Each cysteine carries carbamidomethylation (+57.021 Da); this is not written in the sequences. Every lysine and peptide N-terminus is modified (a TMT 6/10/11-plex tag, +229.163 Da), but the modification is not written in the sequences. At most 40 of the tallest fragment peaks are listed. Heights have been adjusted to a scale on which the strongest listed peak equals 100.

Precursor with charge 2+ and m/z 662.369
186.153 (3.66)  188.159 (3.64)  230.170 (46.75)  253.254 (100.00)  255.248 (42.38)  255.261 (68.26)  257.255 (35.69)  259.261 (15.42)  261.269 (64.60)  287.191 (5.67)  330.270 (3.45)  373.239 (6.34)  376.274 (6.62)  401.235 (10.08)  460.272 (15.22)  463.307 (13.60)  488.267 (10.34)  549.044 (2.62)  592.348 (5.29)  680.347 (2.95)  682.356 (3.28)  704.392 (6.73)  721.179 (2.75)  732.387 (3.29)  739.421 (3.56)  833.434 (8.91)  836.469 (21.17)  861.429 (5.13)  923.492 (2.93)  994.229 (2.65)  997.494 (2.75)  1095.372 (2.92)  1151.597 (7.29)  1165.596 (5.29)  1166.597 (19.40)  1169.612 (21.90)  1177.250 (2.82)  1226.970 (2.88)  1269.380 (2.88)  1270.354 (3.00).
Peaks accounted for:
mz,ion
376.27,y1
463.31,y2
592.35,y3
739.42,y4
836.47,y5
287.19,b1
401.24,b2
488.27,b3
732.39,b5
861.43,b6
373.24,a2
460.27,a3
704.39,a5
833.43,a6
230.17,whole tag
Best candidate: GNSPFESK 0.99
Elemental formula: C53[13C]8H96N12[15N]2O18 | Matched intensity: 28% | Bond coverage: 7 of 7 | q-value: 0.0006 | Neutral mass: 1322.723 Da

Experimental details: Sample from Mytilus galloprovincialis. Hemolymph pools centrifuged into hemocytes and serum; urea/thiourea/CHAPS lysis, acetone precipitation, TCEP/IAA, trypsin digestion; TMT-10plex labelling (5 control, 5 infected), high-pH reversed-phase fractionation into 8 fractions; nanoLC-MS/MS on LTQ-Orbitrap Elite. The sample: run type: fraction series; material: hemocytes; tmt mix: 5 control and 5 Vibrio splendidus infected pools; fraction: high pH fraction 5. Protein digestion was performed with trypsin. The experiment used LTQ Orbitrap Elite as its mass spectrometer.